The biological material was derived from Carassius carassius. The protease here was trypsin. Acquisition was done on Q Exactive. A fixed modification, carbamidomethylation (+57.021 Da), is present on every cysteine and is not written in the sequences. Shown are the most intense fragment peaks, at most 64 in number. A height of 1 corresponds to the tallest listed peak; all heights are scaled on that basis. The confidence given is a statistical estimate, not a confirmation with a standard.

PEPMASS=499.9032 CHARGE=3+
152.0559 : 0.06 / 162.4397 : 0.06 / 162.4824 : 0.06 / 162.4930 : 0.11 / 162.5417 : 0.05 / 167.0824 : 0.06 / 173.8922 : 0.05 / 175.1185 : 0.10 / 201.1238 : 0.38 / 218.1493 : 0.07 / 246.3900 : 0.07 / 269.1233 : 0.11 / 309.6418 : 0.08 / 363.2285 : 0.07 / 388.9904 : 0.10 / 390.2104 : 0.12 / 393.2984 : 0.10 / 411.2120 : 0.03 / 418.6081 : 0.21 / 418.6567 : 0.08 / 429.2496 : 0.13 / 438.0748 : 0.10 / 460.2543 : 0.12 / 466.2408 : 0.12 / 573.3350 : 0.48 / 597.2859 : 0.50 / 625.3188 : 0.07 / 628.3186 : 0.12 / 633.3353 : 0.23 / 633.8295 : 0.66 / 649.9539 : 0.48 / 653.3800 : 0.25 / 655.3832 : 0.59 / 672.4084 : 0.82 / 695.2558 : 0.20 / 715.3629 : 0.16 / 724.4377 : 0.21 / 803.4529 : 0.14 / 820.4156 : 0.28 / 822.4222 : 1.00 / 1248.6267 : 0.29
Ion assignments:
* 672.4084 = y6
* 655.3832 = y6-NH3
* 597.2859 = b6-H3PO4
* 573.3350 = y5
* 201.1238 = y2-NH3
* 695.2558 = b6
* 803.4529 = y7
* 466.2408 = b5-H3PO4
* 460.2543 = y4
* 269.1233 = int(PGN)
* 218.1493 = y2
Candidate: KS[+79.9663]PGNMMVINQAK (0.99)
Molecular formula: C59H105N18O21PS2
Precursor error: -0.2 ppm
Intensity explained: 40%
Backbone bonds with an ion: 5 of 12
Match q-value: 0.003
From protein: SAFB-like transcription modulator isoform X1 (sltm, A0A6P6PPU9)
Location: 493-505
Precursor neutral mass: 1496.688 Da